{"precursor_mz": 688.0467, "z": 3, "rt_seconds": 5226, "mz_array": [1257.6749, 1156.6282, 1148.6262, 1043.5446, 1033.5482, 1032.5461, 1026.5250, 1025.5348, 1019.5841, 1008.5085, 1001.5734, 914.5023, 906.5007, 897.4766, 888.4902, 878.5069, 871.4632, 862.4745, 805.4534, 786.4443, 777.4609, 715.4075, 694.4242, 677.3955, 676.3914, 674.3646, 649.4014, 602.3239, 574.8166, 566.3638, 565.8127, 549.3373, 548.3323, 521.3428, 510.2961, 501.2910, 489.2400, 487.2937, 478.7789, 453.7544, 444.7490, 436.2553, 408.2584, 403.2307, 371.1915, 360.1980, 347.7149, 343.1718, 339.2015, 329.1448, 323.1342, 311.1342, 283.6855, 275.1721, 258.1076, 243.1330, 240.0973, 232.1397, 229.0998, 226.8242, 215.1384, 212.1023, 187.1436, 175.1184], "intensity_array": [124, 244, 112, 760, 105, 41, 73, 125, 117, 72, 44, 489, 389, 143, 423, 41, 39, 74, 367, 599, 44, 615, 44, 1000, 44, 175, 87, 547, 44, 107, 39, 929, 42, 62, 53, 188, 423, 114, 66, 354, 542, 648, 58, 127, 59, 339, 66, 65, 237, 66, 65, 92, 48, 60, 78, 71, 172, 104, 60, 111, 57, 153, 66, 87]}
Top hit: [+304.2071]-MLQQTIEQALLEQGR (prob. 99%)
Modifications: a TMTpro tag on the N-terminus; Chemical formula: C82[13C]7H153N23[15N]2O28S; Explained intensity: 76%; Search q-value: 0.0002; Order taken from the database: none
Fragment ions:
m/z 175.1184: y1
m/z 187.1436: TI-CO internal
m/z 215.1384: TI internal
m/z 232.1397: y2
m/z 240.0973: EQ-H2O internal
m/z 243.1330: IE internal
m/z 258.1076: EQ internal
m/z 311.1342: EQA-H2O internal
m/z 329.1448: EQA internal
m/z 343.1718: y3-NH3
m/z 360.1980: y3
m/z 371.1915: IEQ internal
m/z 408.2584: a1
m/z 436.2553: b1
m/z 489.2400: y4
m/z 521.3428: a2
m/z 549.3373: b2
m/z 602.3239: y5
m/z 649.4014: a3
m/z 677.3955: b3
m/z 715.4075: y6
m/z 777.4609: a4
m/z 786.4443: y7
m/z 805.4534: b4
m/z 878.5069: a5
m/z 888.4902: b5-H2O
m/z 897.4766: y8-NH3
m/z 906.5007: b5
m/z 914.5023: y8
m/z 1001.5734: b6-H2O
m/z 1019.5841: b6
m/z 1025.5348: y9-H2O
m/z 1026.5250: y9-NH3
m/z 1043.5446: y9
m/z 1148.6262: b7
m/z 1156.6282: y10
m/z 1257.6749: y11

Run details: Digest: trypsin. Instrument of acquisition: Orbitrap Fusion Lumos.